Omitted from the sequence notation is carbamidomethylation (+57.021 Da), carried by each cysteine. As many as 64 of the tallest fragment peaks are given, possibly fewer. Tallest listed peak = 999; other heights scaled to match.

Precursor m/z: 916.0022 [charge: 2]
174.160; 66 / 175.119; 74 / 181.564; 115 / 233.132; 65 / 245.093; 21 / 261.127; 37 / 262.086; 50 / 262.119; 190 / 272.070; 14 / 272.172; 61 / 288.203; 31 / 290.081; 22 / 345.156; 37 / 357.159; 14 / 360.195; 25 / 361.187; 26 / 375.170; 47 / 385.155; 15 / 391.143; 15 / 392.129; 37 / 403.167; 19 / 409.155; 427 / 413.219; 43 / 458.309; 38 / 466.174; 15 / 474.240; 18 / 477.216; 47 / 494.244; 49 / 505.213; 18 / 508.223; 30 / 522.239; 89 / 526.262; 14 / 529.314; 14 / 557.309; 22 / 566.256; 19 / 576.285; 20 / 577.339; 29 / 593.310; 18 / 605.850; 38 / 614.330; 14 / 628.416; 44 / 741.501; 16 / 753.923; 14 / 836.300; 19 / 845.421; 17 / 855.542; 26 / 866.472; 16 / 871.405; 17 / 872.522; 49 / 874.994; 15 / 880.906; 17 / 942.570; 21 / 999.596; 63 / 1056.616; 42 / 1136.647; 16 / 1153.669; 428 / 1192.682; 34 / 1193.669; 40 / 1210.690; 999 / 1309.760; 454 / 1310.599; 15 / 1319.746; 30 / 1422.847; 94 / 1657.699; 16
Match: FNM(+15.99)IVGPGGSNIK(+42.01)K(+42.01)IR
Reliability: 90%
Other contenders: none found
Mods: oxidation on M3, acetylation on K13 and acetylation on K14 | Calculated mass: 1829.9822 Da | Mass error: +4.2 ppm | Bond coverage: 14 of 15 | Protein's organism: Saccharomyces cerevisiae | Order not fixed by the main ion series: F1-N2
Explained peaks: y1 (175.119), y2 (288.203), y3 (458.309), y4 (628.416), y5 (741.501), y6 (855.542), y7 (942.570), y8 (999.596), y9 (1056.616), y10 (1153.669), y10²⁺ (577.339), y11 (1210.690), y11²⁺ (605.850), y12 (1309.760), y13 (1422.847), b2 (262.119), b3 (409.155), b4 (522.239), y10-NH3 (1136.647), y11-H2O (1192.682), y11-NH3 (1193.669), b2-NH3 (245.093), b3-CH4SO (345.156), b3-H2O (391.143), b3-NH3 (392.129), b4-NH3 (505.213), b5-CH4SO (557.309), b6-CH4SO (614.330), a4 (494.244), M(+15.99)I-CO internal (233.132), M(+15.99)I internal (261.127), NM(+15.99) internal (262.086), M(+15.99)IV internal (360.195), NM(+15.99)I internal (375.170), NM(+15.99)IV internal (474.240), PGGSNI internal (526.262)

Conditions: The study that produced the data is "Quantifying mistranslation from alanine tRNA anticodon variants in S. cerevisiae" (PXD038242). Organism of origin: Saccharomyces cerevisiae. The sample: material: cells; medium: medium lacking leucine and uracil. Proteolysis: trypsin. For these measurements the instrument was Orbitrap Eclipse and fragmentation was done by HCD.